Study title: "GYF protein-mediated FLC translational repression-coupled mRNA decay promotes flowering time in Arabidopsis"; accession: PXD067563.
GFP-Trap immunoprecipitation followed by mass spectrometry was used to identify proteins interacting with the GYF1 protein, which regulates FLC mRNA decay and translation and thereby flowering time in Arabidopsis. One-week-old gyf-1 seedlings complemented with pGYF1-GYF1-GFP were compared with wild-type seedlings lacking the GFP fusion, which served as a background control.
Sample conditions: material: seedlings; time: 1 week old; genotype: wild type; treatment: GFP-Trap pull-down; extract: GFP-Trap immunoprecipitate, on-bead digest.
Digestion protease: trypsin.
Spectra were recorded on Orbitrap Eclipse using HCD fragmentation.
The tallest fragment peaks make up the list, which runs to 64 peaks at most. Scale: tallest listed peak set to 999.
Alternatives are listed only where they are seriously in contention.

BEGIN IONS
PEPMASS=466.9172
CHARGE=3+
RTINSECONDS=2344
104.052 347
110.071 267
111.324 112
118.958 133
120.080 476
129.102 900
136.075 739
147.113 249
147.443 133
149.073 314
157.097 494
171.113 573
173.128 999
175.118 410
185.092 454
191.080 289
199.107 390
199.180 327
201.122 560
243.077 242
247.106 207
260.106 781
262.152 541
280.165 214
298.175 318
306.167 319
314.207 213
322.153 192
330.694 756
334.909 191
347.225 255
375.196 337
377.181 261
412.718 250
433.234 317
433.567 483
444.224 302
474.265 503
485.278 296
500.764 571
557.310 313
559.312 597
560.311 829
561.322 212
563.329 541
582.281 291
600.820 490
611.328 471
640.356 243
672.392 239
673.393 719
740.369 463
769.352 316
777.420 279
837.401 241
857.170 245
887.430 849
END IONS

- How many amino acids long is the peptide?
  Length: 12 residues.

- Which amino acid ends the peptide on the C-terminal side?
  Lysine, i.e. K.

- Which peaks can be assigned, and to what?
  147.113 (y(1) +K), 375.196 (y(3) +NN), 474.265 (y(4) +V), 611.328 (y(5) +H), 306.167 (y(5)^2), 740.369 (y(6) +E), 887.430 (y(7) +F), 444.224 (y(7)^2), 500.764 (y(8)^2 +I), 557.310 (y(9)^2 +L), 600.820 (y(10)^2 +S), 433.234 (y(11)^3 +P), 199.107 (b(2) +TP), 129.102 (y(1)-18), 640.356 (y(11)-18^2), 171.113 (a(2)), 280.165 (internal-PSL-18), 298.175 (internal-PSL), 314.207 (internal-SLI), 110.071 (imm H), 120.080 (imm F), 433.567 (y(11)^3 13C)

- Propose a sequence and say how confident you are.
  TPSLIFEHVNNK (prob. 0.99)